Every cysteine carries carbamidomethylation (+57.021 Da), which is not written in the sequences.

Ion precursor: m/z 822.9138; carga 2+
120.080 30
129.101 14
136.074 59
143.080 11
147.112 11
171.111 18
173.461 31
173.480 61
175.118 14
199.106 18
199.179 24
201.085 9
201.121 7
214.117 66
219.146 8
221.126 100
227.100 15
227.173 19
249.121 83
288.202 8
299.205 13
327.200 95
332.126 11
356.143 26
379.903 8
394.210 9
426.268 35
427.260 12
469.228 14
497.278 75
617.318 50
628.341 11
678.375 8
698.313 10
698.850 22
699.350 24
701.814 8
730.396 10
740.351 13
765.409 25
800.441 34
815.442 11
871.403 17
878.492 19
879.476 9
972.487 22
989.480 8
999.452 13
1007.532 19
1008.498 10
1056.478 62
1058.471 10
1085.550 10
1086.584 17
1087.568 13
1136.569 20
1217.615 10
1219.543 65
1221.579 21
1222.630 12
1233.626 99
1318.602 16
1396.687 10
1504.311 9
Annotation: [(147.112, "y1 +K"), (678.375, "y6"), (765.409, "y7 +S"), (878.492, "y8 +I"), (1007.532, "y9 +E"), (1136.569, "y10 +E"), (1233.626, "y11 +P"), (617.318, "y11++"), (1396.687, "y12 +Y"), (698.850, "y12++"), (249.121, "b2 +TF"), (129.101, "y1-H2O"), (221.126, "a2"), (356.143, "int PEE"), (469.228, "int PEEI"), (120.080, "immonium F"), (136.074, "immonium Y"), (699.350, "y12++ isotope")]
Suggested sequence: TFYPEEISSMVLTK - near certain, 99%
Modified residues: none | Elemental formula: C75H117N15O24S | Theoretical neutral mass: 1643.8117 Da | Precursor mass error: +0.8 ppm | Backbone bonds with an ion: 8 of 13 | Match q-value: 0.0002 | Neutral mass: 1643.813 Da | Order taken from the database: T1-F2, S9-T13

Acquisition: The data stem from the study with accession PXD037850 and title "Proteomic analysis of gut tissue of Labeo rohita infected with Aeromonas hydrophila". Sample organism: Labeo rohita. Recorded for this sample: material: intestine tissue; treatment: vehicle (PBS injection); time: 48 hours post infection. Peptides were produced with trypsin as the protease. Mass spectrometer Orbitrap Fusion, fragmentation HCD.